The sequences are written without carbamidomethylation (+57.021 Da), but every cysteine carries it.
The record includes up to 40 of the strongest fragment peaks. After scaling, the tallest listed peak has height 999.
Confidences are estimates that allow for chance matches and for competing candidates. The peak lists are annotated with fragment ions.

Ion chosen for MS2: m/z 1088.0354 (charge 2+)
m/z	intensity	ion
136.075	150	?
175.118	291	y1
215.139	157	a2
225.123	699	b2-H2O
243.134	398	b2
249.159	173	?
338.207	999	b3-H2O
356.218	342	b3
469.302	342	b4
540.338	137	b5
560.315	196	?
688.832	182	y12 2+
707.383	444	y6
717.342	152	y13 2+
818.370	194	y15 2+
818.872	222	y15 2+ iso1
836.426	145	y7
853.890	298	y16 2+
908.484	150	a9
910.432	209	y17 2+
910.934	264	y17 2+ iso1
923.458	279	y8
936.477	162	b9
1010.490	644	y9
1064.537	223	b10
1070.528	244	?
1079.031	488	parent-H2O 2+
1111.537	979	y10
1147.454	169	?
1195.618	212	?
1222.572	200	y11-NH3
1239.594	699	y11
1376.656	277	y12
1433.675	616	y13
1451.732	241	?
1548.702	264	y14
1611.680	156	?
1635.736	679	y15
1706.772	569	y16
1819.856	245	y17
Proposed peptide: [Acetyl]-ISILASDGHQTSSEGSFQIR
Reliability: favoured, 70%

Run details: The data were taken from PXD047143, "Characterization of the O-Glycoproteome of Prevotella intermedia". Organism(s): Prevotella intermedia ATCC 25611 = DSM 20706. Recorded for this sample: strain: ATCC 25611. The digest was prepared with trypsin. Mass spectrometer: Orbitrap Fusion Lumos.